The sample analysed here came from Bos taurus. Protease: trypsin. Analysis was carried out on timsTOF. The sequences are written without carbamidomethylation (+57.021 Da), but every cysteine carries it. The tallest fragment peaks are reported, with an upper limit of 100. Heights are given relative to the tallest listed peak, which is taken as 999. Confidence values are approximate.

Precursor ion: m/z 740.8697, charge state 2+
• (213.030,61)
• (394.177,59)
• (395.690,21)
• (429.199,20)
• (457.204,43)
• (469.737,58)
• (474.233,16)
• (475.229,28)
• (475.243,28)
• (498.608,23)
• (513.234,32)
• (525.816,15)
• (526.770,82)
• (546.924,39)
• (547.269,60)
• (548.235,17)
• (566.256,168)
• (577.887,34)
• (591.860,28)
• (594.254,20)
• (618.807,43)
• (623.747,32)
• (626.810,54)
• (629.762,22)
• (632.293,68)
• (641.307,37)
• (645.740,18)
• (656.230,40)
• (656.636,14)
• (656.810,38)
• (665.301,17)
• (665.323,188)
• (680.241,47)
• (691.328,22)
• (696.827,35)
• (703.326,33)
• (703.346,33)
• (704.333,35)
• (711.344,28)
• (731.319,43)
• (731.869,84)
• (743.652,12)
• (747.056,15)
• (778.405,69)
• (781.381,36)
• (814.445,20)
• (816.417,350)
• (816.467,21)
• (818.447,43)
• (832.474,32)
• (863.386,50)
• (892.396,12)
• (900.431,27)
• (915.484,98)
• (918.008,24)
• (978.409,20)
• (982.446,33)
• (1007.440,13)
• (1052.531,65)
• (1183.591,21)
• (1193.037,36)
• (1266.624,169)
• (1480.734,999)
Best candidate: VEAEHVLASAPSDR 0.99
Molecular formula: C62H101N19O23; Calculated mass: 1479.7318 Da; Error: -4.7 ppm; Backbone bonds with an ion: 8 of 13; Taxon: Bos taurus
Fragment ions: b_4 429.20, y_4-17 457.20, y_4 474.23, y_10(2+) 526.77, b_5-18 548.24, b_5 566.26, y_12(2+) 626.81, y_6 632.29, b_6 665.32, y_13(2+) 691.33, y_7 703.35, precursor-18(2+) 731.87, b_7 778.41, y_8 816.42, y_9 915.48, y_10 1052.53, precursor 1480.73